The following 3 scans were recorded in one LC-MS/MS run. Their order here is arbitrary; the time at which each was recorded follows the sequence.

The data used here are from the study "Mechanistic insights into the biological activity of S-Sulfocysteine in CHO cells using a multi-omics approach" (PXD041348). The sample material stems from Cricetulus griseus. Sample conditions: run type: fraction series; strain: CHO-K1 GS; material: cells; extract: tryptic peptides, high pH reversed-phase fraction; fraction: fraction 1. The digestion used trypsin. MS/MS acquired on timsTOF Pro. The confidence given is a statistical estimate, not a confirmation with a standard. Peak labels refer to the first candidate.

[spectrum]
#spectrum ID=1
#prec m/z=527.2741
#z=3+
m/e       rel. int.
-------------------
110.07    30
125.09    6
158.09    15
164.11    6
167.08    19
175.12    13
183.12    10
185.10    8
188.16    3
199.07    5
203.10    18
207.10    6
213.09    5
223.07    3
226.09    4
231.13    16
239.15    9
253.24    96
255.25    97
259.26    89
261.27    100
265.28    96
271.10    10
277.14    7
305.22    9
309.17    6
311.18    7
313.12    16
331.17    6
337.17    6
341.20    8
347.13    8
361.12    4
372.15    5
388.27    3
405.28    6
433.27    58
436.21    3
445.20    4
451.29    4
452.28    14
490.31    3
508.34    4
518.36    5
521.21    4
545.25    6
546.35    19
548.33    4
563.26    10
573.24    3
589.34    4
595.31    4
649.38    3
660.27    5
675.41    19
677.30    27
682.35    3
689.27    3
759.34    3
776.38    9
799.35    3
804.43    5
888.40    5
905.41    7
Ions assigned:
mz,ion
175.12,y1 +R
563.26,y4 +EQM
677.30,y5 +N
776.38,y6 +V
905.41,y7 +E
433.27,b1 +[+304.2071]-Q
546.35,b2 +I
675.41,b3 +E
804.43,b4 +E
158.09,y1-NH3
545.25,y4-H2O
660.27,y5-NH3
759.34,y6-NH3
888.40,y7-NH3
405.28,a1
518.36,a2
372.15,int(NEQ)
Interpretation: [+304.2071]-QIEEVNEQMR
Confidence: confident
Recorded at 72.1 min

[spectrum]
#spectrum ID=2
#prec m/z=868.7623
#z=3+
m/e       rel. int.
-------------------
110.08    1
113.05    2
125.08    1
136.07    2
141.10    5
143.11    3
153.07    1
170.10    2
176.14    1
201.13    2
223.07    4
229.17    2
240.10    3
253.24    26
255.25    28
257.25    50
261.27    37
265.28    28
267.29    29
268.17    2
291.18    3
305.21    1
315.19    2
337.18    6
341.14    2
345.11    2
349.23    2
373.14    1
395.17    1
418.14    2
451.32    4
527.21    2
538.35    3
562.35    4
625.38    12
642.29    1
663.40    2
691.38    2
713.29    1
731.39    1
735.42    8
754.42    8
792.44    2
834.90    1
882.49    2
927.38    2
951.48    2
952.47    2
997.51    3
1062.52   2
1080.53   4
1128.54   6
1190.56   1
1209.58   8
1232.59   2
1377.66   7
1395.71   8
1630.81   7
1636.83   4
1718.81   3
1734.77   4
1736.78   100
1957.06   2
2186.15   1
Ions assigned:
mz,ion
451.32,y1 +K[+304.2071]
538.35,y2 +S
625.38,y3 +S
754.42,y4 +E
882.49,y5 +Q
997.51,y6 +D
1128.54,y7 +M
1395.71,y10 +PAV
1957.06,y12 +K[+304.2071]E
418.14,b3 +[+42.0106]-SQC[+57.0215]
1080.53,b6 +TEK[+304.2071]
1209.58,b7 +E
1377.66,b9 +PA
240.10,b2-H2O
1062.52,b6-H2O
305.21,intact tag
Interpretation: [+42.0106]-SQC[+57.0215]TEK[+304.2071]EPAVMDQESSK[+304.2071]
Confidence: confident
Recorded at 81.2 min

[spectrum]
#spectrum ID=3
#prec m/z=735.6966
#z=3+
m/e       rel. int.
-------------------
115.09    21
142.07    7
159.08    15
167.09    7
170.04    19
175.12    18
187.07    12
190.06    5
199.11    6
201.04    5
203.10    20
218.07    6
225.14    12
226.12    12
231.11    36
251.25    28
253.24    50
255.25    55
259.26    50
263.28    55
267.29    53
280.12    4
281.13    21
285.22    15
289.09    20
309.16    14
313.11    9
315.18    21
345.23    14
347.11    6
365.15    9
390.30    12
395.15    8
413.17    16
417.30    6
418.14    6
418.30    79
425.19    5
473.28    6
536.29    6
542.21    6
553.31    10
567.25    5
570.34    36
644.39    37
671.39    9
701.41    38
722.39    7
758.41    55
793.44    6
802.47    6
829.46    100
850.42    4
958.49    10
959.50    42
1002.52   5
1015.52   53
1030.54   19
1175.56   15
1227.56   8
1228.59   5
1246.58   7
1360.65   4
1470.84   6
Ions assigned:
mz,ion
175.12,y1 +R
345.23,y3 +AV
473.28,y4 +Q
570.34,y5 +P
671.39,y6 +T
758.41,y7 +S
829.46,y8 +A
958.49,y9 +E
1015.52,y10 +G
1175.56,y11 +C[+57.0215]
1246.58,y12 +A
418.30,b1 +[+304.2071]-I
644.39,b3 +PE
701.41,b4 +G
959.50,b6 +EE
1030.54,b7 +A
553.31,y5-NH3
1228.59,y12-H2O
390.30,a1
187.07,int(EG)
199.11,int(TP)
226.12,int(PQ)
418.14,int(EAC[+57.0215]G)
542.21,int(PEGEE)
Interpretation: [+304.2071]-IPEGEEAC[+57.0215]GEASTPQAVR
Confidence: confident
Recorded at 79.4 min